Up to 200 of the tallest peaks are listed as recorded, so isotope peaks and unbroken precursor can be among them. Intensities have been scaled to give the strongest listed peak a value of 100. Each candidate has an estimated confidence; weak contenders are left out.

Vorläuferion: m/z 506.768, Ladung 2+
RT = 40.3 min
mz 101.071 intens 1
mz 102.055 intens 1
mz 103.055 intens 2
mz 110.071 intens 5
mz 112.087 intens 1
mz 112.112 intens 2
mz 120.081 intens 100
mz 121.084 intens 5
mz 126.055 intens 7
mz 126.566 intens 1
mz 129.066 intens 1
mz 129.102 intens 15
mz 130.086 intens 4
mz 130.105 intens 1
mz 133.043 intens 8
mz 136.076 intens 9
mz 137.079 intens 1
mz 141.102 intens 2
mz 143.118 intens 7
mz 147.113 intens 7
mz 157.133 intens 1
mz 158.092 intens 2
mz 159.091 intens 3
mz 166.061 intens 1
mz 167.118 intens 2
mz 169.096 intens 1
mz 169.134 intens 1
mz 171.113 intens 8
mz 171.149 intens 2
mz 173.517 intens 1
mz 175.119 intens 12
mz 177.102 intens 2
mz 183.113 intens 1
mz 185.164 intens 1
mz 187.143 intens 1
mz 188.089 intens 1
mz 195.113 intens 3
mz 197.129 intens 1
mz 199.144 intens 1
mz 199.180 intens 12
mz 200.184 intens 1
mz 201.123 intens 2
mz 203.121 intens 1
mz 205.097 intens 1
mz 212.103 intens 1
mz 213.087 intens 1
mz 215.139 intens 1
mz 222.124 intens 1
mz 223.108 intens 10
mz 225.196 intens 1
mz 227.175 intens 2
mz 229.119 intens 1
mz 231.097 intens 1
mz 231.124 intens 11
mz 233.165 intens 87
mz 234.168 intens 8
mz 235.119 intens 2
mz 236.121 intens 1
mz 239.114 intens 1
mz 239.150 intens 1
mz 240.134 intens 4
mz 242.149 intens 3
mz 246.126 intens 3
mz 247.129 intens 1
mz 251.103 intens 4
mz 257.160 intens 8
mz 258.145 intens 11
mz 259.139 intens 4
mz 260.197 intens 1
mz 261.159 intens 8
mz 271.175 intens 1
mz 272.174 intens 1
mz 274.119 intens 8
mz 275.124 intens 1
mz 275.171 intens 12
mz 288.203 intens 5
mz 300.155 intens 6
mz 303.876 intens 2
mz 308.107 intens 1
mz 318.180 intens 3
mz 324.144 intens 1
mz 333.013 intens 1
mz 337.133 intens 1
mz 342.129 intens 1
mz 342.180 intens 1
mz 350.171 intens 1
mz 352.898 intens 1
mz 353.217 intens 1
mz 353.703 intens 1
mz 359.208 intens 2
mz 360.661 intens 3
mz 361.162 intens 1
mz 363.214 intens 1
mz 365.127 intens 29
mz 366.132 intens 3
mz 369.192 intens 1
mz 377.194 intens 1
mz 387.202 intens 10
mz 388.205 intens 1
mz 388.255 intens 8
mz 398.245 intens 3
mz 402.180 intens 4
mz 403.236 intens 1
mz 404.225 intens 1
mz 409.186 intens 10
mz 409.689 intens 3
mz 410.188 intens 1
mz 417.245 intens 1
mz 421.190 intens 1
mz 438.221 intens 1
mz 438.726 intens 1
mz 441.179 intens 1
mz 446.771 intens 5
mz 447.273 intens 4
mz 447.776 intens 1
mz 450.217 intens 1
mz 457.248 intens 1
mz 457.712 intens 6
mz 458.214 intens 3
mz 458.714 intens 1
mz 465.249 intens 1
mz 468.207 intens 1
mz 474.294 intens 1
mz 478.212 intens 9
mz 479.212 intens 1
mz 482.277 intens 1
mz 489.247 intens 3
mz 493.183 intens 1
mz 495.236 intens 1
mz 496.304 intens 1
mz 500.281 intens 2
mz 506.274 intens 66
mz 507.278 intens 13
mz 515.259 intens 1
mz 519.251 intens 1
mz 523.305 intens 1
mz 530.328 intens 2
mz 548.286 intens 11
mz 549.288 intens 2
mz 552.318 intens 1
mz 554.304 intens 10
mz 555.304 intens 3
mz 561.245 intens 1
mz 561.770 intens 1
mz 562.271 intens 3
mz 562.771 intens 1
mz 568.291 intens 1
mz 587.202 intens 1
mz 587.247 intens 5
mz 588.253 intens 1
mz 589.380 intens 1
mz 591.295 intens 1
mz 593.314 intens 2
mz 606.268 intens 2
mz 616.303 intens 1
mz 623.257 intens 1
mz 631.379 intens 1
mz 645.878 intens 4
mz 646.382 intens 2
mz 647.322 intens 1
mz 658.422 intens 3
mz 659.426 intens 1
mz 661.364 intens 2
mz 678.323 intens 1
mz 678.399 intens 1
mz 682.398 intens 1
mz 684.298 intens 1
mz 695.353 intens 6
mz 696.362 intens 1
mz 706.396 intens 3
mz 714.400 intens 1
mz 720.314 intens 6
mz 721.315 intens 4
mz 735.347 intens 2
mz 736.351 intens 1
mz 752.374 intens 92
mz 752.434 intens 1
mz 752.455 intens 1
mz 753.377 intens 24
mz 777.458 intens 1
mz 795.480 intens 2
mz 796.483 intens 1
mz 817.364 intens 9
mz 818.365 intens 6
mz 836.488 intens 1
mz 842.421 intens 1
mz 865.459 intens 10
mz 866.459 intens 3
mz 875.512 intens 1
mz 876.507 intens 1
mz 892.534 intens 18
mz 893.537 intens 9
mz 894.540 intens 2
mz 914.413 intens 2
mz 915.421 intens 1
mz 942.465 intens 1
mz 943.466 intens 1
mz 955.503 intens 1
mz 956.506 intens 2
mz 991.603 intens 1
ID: FIGFC(cam)IQK
Certainty: near certain
Molecular formula: C48H73N11O11S; Matched intensity: 55%; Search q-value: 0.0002; Source protein: UDP-N-acetylhexosamine pyrophosphorylase (UAP1, Q16222); Residues: 264-271; Protein's organism: Homo sapiens; Neutral mass: 1011.521 Da
Fragment assignments:
101.071 → imm(Q)
120.081 → imm(F)
121.084 → imm(F) M+1
129.102 → y1-H2O
130.086 → y1-NH3
130.105 → y1-H2O M+1
133.043 → imm(C(cam))
143.118 → int IG-CO
147.113 → y1
171.113 → int IG
177.102 → int GF-CO
205.097 → int GF
233.165 → a2
234.168 → a2 M+1
242.149 → int IQ
246.126 → int C(cam)I-CO
247.129 → int C(cam)I-CO M+1
257.160 → y2-H2O
258.145 → y2-NH3
261.159 → b2
274.119 → int C(cam)I
275.124 → int C(cam)I M+1
275.171 → y2
308.107 → int FC(cam)
318.180 → b3
365.127 → int GFC(cam)
366.132 → int GFC(cam) M+1
388.255 → y3
402.180 → int C(cam)IQ
421.190 → int FC(cam)I
465.249 → b4
478.212 → int IGFC(cam)
479.212 → int IGFC(cam) M+1
548.286 → y4
549.288 → y4 M+1
678.323 → y5-NH3
695.353 → y5
696.362 → y5 M+1
735.347 → y6-NH3
736.351 → y6-NH3 M+1
752.374 → y6
753.377 → y6 M+1
865.459 → y7
866.459 → y7 M+1
Likely also present: SYVVLSWKPPGQR [z=3] - y1 175.119, b2 251.103, b3 350.171, y4 457.248, y5 554.304, y6 682.398, y8 955.503

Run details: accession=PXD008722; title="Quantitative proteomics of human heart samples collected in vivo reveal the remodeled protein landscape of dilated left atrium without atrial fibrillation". Biological source: Homo sapiens. Sample conditions: material: right atrium biopsy; clinical group: mitral valve regurgitation; fraction: 6. Enzyme used for proteolysis: trypsin. For these measurements the instrument was Q Exactive and fragmentation was done by HCD.